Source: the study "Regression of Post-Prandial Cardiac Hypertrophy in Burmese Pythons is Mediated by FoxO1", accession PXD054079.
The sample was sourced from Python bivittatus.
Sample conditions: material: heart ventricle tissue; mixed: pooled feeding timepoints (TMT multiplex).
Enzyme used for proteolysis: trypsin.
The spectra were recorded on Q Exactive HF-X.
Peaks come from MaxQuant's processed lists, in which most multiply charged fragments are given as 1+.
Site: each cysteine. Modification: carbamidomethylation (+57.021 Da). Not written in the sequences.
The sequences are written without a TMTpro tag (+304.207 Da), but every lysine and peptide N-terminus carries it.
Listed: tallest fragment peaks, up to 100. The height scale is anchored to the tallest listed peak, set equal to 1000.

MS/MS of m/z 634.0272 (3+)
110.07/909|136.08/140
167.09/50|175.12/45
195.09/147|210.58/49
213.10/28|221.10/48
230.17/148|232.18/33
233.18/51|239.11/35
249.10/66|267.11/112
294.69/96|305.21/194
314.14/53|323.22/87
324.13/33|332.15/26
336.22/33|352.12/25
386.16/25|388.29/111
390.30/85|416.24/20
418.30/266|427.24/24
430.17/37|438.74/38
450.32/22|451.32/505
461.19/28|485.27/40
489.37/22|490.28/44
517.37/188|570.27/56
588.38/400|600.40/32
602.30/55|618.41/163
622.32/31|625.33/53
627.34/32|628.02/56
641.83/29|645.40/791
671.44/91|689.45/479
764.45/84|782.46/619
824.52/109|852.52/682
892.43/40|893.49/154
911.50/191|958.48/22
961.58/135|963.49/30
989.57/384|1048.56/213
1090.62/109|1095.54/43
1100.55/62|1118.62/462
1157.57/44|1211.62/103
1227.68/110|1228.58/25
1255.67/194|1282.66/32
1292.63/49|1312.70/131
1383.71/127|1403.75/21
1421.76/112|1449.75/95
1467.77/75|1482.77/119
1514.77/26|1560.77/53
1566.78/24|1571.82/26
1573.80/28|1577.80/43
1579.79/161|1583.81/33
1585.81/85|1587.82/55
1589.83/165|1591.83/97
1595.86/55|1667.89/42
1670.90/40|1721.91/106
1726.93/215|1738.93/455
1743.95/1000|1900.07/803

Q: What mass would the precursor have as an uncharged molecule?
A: 1899.060 Da, found by subtracting 1.00728 from the m/z and multiplying the difference by 3.

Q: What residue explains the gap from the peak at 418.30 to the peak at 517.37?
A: The difference is 99.07, which corresponds to valine (V), residue mass 99.07.

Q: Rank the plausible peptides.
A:
- LVTAYHEHGHK [0.99]

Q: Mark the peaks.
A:
* 110.07 = immonium H
* 136.08 = immonium Y
* 167.09 = internal-HG-CO
* 195.09 = internal-HG
* 239.11 = internal-HE-CO
* 249.10 = internal-HE-H2O
* 267.11 = internal-HE
* 294.69 = y2^2
* 305.21 = intact tag
* 324.13 = internal-EHG
* 332.15 = internal-HGH
* 390.30 = a1
* 418.30 = b1
* 430.17 = internal-YHE
* 451.32 = y1
* 461.19 = internal-HEHG
* 489.37 = a2
* 517.37 = b2
* 588.38 = y2
* 600.40 = b3-H2O
* 618.41 = b3
* 628.02 = prec-H2O^3
* 641.83 = y8^2
* 645.40 = y3
* 671.44 = b4-H2O
* 689.45 = b4
* 764.45 = y4-H2O
* 782.46 = y4
* 824.52 = a5
* 852.52 = b5
* 893.49 = y5-H2O
* 911.50 = y5
* 961.58 = a6
* 989.57 = b6
* 1048.56 = y6
* 1090.62 = a7
* 1118.62 = b7
* 1211.62 = y7
* 1227.68 = a8
* 1255.67 = b8
* 1282.66 = y8
* 1312.70 = b9
* 1383.71 = y9
* 1421.76 = a10
* 1449.75 = b10
* 1482.77 = y10
* 1900.07 = prec

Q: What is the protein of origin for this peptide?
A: 2-oxoadipate dehydrogenase complex component E1 (LOC103066009, A0A9F2RA06), residues 19 to 29.

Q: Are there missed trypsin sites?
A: None present.

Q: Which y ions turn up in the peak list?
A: y1, y2, y3, y4, y5, y6, y7, y8, y9 and y10.